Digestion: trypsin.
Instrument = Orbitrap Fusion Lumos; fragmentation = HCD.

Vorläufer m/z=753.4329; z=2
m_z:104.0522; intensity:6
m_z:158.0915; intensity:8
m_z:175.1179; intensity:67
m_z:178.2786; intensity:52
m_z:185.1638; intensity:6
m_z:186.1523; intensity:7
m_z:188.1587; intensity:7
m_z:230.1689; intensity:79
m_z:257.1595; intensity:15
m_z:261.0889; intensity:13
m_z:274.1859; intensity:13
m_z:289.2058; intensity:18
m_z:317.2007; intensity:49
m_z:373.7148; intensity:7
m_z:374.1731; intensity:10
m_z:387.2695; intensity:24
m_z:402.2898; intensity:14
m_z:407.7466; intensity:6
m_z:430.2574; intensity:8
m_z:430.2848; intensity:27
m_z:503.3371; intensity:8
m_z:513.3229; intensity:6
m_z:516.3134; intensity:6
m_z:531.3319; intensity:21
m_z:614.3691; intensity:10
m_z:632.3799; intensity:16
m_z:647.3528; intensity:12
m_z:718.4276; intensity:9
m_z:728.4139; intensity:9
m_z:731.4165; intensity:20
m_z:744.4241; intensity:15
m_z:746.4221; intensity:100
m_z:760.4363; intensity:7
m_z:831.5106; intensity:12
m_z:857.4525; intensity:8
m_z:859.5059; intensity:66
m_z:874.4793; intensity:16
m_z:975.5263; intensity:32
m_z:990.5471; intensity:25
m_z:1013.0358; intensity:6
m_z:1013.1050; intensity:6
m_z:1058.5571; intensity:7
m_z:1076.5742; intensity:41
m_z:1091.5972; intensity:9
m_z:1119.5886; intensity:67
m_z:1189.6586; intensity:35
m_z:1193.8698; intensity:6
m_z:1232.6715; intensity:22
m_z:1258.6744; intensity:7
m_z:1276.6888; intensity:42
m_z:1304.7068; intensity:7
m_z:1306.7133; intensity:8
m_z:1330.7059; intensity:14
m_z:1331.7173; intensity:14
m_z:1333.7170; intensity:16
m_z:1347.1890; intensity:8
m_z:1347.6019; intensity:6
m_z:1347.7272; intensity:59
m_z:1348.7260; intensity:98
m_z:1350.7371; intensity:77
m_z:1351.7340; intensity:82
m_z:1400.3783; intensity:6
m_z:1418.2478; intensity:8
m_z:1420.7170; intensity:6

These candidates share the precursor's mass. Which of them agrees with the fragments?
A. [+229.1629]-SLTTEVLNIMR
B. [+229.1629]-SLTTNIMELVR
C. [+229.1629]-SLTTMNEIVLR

Choice B, [+229.1629]-SLTTNIMELVR. Tally of matched b and y ions: 9 for A, 19 for B and 11 for C.

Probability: 99%
Fragment annotation: 104.0522 -> imm(M), 158.0915 -> y1-NH3, 175.1179 -> y1, 230.1689 -> intact tag, 257.1595 -> y2-NH3, 261.0889 -> internal ME, 274.1859 -> y2, 289.2058 -> a1, 317.2007 -> b1, 374.1731 -> internal IME, 387.2695 -> y3, 402.2898 -> a2, 430.2848 -> b2, 503.3371 -> a3, 513.3229 -> b3-H2O, 516.3134 -> y4, 531.3319 -> b3, 614.3691 -> b4-H2O, 632.3799 -> b4, 647.3528 -> y5, 718.4276 -> a5, 728.4139 -> b5-H2O, 744.4241 -> p-H2O++, 746.4221 -> b5, 760.4363 -> y6, 831.5106 -> a6, 857.4525 -> y7-NH3, 859.5059 -> b6, 874.4793 -> y7, 975.5263 -> y8, 990.5471 -> b7, 1058.5571 -> y9-H2O, 1076.5742 -> y9, 1091.5972 -> a8, 1119.5886 -> b8, 1189.6586 -> y10, 1232.6715 -> b9